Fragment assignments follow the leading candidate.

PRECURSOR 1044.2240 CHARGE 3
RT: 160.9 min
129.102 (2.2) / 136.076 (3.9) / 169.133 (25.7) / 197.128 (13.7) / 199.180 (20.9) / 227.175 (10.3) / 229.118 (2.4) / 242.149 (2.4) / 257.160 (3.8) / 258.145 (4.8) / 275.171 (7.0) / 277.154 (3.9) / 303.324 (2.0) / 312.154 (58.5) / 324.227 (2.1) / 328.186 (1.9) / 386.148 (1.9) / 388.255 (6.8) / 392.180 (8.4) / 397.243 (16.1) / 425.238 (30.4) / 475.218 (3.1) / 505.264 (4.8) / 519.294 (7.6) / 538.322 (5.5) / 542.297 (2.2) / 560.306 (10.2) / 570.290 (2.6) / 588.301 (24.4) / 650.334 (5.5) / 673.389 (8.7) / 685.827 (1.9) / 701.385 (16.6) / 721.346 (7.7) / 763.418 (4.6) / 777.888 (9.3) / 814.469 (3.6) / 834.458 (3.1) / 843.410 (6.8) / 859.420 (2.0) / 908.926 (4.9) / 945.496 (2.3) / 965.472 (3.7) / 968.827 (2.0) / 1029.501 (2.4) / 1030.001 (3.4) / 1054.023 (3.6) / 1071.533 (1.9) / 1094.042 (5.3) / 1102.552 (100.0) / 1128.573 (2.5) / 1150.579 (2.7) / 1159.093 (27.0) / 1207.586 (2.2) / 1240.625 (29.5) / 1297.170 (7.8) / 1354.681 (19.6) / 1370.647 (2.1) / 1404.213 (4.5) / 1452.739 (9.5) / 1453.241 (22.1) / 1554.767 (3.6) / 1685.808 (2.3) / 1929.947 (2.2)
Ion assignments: 129.102 is y1-H2O; 136.076 is Imm-Y; 169.133 is PV-CO internal; 197.128 is PV internal; 199.180 is a2; 227.175 is b2; 229.118 is DI internal; 242.149 is LQ internal; 257.160 is y2-H2O; 258.145 is y2-NH3; 275.171 is y2; 277.154 is IY internal; 312.154 is PVD internal; 324.227 is b3; 328.186 is VDI internal; 386.148 is PGC[Carbamidomethyl]A internal; 388.255 is y3; 392.180 is DIY internal; 425.238 is IPVD internal; 505.264 is DIYL internal; 519.294 is y4; 538.322 is b5; 588.301 is PVDIY internal; 650.334 is y5; 701.385 is PVDIYL internal; 763.418 is y6; 814.469 is b7; 834.458 is y7; 945.496 is y16^2; 968.827 is y25^3; 1054.023 is y18^2; 1094.042 is y19-NH3^2; 1102.552 is y19^2; 1150.579 is y20-NH3^2; 1159.093 is y20^2; 1240.625 is y21^2; 1297.170 is y22^2; 1354.681 is y23^2; 1404.213 is y24^2; 1452.739 is y25^2; 1453.241 is y25^2 M+1
Proposed sequence: IIPVDIYLPGC[Carbamidomethyl]APRPETLQYALMMLQK
Match probability: 0.99
Mods: carbamidomethylation on C11 | Chemical formula: C143H232N34O38S3 | Calculated mass: 3129.6429 Da | Matched intensity: 83% | Bonds covered: 15 of 26 | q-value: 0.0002

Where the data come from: Experimental condition: organism: microbial mat metagenome (Epsilon- and Gammaproteobacteria); material: filamentous microbial biofilm; setting: shallow-water marine gas vent, about 3 m depth; extract: total protein, Laemmli buffer and urea, in-gel trypsin digest; method: label-free nanoLC-MS/MS, C18, Q Exactive HF, data-dependent acquisition. The protease here was trypsin.